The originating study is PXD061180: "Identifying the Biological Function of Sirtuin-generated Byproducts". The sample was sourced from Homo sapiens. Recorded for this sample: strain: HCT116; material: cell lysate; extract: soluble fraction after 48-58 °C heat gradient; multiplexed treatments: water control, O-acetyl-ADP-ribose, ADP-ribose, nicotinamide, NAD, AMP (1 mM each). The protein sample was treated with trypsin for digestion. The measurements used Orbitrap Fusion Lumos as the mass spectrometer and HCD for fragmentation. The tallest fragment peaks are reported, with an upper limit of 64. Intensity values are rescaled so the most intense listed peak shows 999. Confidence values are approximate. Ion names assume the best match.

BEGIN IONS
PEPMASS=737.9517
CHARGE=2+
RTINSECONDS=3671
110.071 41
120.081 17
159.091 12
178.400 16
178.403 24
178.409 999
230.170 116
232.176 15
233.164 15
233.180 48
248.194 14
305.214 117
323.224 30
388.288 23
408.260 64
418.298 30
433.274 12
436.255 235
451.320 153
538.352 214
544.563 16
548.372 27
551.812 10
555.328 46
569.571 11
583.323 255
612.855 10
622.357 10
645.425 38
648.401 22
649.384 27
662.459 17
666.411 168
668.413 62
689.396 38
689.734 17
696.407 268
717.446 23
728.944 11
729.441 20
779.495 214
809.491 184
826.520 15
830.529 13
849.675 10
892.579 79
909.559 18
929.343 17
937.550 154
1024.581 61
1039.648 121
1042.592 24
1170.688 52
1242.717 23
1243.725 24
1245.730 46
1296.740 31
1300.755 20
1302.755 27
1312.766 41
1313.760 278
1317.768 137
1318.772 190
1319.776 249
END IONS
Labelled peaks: y1 = 451.320; y2 = 538.352; y3 = 666.411; y4 = 779.495; y5 = 892.579; y6 = 1039.648; b1 = 436.255; b2 = 583.323; b3 = 696.407; b4 = 809.491; b5 = 937.550; b6 = 1024.581; y3-18 = 648.401; y3-17 = 649.384; a1 = 408.260; a2 = 555.328; a3 = 668.413; a5 = 909.559; prec-18^2+ = 728.944; prec-17^2+ = 729.441; F immonium = 120.081; intact tag = 305.214
Best candidate: (+304.21)-MFILQSK(+304.21), 50%; else (+304.21)-MFLIQSK(+304.21), 50%
Precursor neutral mass: 1473.889 Da